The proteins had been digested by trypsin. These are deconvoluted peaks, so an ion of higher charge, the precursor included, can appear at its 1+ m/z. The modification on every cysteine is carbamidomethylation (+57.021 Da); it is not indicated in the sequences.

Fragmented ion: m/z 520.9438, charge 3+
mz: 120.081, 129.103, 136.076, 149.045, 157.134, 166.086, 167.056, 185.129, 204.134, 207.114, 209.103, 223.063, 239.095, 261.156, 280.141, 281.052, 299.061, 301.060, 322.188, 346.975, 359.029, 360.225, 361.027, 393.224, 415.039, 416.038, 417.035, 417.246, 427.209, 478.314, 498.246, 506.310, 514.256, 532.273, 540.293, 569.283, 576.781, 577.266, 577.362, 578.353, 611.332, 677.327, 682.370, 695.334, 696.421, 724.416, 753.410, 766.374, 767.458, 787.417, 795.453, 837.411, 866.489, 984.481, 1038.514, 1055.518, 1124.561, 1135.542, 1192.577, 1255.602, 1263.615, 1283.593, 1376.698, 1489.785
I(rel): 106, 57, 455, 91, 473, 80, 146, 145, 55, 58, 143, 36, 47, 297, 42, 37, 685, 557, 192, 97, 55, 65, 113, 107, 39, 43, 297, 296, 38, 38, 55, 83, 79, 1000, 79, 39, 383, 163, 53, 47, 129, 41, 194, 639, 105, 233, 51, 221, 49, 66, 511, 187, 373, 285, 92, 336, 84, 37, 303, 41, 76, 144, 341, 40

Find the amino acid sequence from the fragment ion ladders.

Neutral precursor mass: 1559.810 Da, from m/z 520.9438 at charge 3+.

Reading from the C-terminal end, the y series starts at water plus a proton (19.018):
y2 204.134: +185.116 = tentatively G + K, order unknown
y3 261.156: +57.022 = G
y4 360.225: +99.069 = V
y5 417.246: +57.021 = G
y6 532.273: +115.027 = a mass that would fit D
y7 695.334: +163.061 = Y
y8 766.374: +71.040 = A
y9 837.411: +71.037 = A
y10 984.481: +147.070 = F
y11 1055.518: +71.037 = A
y12 1192.577: +137.059 = H
y13 1263.615: +71.038 = A
y14 1376.698: +113.083 = L/I
y15 1489.785: +113.087 = L/I
From the last y ion to the intact peptide (MH+): 71.03 = A

b ladder, read from the N-terminal end, beginning with a proton (1.007):
b2 185.129: +184.122 = tentatively A + L/I, order unknown
b 506.310: +321.181 = a gap, left open
b 724.416: +218.106 = tentatively A + F, order unknown
b 795.453: +71.037 = A
b 866.489: +71.036 = A

Together the steps give ALLAHAFAAY<115.027>GVG<185.116>, with each open stretch written as its mass. Leu and Ile weigh the same, so both are written L.

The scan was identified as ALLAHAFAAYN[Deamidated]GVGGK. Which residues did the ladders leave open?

- N[Deamidated]: calculated 115.027, observed 115.027
- GK: calculated 185.116, observed 185.116
Calculated mass 1559.810 Da; observed 1559.810 Da.

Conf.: 99%
Peak annotations: 204.13 y2+, 261.16 y3+, 360.23 y4+, 417.25 y5+, 532.27 y6+, 695.33 y7+, 766.37 y8+, 837.41 y9+, 984.48 y10+, 1055.52 y11+, 1192.58 y12+, 1263.62 y13+, 1376.70 y14+, 1489.79 y15+, 185.13 b2+, 506.31 b5+, 724.42 b7+, 795.45 b8+, 866.49 b9+, 129.10 y1-H2O+, 157.13 a2+, 478.31 a5+, 696.42 a7+, 767.46 a8+, 209.10 int. AH, 280.14 int. AHA, 322.19 int. LAH, 393.22 int. LAHA, 427.21 int. AHAF, 120.08 imm. F, 136.08 imm. Y